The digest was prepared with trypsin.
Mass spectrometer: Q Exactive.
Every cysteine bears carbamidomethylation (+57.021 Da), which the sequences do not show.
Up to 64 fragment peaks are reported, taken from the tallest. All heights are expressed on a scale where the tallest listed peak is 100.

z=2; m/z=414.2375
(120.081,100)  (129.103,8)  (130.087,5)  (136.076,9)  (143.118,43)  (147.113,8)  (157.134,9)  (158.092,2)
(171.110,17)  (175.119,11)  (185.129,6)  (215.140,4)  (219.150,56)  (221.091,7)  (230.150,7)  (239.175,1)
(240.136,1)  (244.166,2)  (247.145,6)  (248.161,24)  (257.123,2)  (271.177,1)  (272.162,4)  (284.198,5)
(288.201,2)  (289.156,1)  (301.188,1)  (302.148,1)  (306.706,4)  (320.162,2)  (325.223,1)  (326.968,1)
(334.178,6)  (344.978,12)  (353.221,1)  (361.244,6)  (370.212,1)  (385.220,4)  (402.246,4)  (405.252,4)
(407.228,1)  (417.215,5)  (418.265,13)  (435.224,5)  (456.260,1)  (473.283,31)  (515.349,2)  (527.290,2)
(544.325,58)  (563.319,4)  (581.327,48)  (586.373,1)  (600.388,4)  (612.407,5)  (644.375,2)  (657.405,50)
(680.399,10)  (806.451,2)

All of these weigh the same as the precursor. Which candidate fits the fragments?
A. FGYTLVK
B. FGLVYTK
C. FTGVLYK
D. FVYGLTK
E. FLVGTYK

Option D. b and y ions matched in the spectrum: 2 for A, 3 for B, 2 for C, 7 for D and 2 for E.

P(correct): 0.99
Peaks accounted for: 120.08 immonium F | 129.10 y1-18 | 130.09 y1-17 | 136.08 immonium Y | 147.11 y1 | 215.14 int. LT | 219.15 a2 | 221.09 int. YG | 230.15 y2-18 | 247.15 b2 | 248.16 y2 | 272.16 int. GLT | 320.16 int. VYG | 334.18 int. YGL | 361.24 y3 | 418.27 y4 | 435.22 int. YGLT | 563.32 y5-18 | 581.33 y5 | 680.40 y6
Likely interfering peptide: GILAANLR/2 at m/z 414.26, with 175.12 y1 | 284.20 b3 | 288.20 y2 | 402.25 y3 | 473.28 y4 | 544.33 y5 | 657.41 y6